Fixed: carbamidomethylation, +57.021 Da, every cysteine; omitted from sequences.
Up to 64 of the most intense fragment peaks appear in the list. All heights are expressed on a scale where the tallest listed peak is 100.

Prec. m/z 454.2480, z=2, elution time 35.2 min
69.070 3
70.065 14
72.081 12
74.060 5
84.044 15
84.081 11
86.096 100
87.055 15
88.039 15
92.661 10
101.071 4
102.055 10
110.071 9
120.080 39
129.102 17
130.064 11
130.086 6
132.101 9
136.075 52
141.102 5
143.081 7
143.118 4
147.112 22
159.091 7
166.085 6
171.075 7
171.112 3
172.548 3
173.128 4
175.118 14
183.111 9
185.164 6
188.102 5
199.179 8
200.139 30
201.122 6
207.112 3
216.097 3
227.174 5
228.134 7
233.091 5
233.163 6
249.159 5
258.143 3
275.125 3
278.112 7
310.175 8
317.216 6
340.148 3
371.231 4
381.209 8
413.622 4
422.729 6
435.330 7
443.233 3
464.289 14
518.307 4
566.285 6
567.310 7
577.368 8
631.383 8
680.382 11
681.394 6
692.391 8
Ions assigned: immonium T 74.060 | immonium K-NH3 84.081 | immonium L/I 86.096 | a(1) 87.055 | immonium D 88.039 | immonium F 120.080 | y(1)-H2O 129.102 | y(1)-NH3 130.086 | y(1) 147.112 | a(2) 188.102 | b(2) 216.097 | y(3) 317.216 | y(4) 464.289 | y(5) 577.368 | y(6) 692.391
Putative peptide: NTDIFGLK - 0.80
Precursor neutral mass: 906.481 Da

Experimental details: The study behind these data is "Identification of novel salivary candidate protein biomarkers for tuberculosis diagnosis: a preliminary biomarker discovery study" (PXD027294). Sample source (organism): Homo sapiens. Conditions of this sample: material: saliva. The proteins had been digested by trypsin. The measurements used Q Exactive as the mass spectrometer and HCD for fragmentation.